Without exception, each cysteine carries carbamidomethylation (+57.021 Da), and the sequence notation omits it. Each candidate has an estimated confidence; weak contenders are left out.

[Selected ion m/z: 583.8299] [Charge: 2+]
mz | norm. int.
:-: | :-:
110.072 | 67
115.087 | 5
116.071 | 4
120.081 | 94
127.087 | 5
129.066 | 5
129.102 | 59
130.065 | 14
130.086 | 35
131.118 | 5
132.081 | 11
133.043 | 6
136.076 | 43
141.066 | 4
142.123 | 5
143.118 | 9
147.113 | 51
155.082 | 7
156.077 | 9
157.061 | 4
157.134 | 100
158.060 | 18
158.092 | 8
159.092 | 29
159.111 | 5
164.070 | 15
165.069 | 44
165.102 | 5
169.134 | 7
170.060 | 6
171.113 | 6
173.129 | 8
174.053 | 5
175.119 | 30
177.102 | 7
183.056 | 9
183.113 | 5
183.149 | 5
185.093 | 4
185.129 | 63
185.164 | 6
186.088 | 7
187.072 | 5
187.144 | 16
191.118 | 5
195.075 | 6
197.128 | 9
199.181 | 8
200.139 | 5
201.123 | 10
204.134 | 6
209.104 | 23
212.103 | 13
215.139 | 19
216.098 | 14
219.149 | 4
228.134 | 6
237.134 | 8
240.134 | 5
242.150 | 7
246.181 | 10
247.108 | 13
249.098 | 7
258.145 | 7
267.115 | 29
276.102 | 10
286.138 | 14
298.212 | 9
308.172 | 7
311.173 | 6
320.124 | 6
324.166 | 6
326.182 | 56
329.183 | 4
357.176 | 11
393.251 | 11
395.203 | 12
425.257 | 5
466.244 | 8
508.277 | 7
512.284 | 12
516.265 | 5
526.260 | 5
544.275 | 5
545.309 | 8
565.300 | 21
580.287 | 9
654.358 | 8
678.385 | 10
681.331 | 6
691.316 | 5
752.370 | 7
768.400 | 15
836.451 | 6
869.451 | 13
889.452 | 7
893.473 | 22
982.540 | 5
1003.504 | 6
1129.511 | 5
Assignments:
326.182 → y3
425.257 → y4
512.284 → y5
654.358 → y7
768.400 → y8
869.451 → y9
982.540 → y10
185.129 → b2
298.212 → b3
171.113 → y2-H2O
308.172 → y3-H2O
157.134 → a2
240.134 → internal ASV-H2O
258.145 → internal ASV
311.173 → internal LTN-H2O
324.166 → internal SVH
329.183 → internal LTN
395.203 → internal ASVH
110.072 → imm H
Best match: AILTNAASVHAV
How sure: confident
Modifications: none | Matched intensity: 29% | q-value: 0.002 | Measured neutral mass: 1165.645 Da | Peptide ends: one end was not made by the enzyme

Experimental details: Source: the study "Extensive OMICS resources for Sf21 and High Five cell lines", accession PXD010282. The study's record names Spodoptera frugiperda and Trichoplusia ni. The sample: strain: Sf21; material: cells; extract: tryptic peptides, high pH reversed-phase prefractionated; method: MaxQuant Andromeda peak list, HCD FTMS. The proteins had been digested by trypsin. Fragment m/z values are singly charged equivalents where a charge could be assigned, and as recorded otherwise.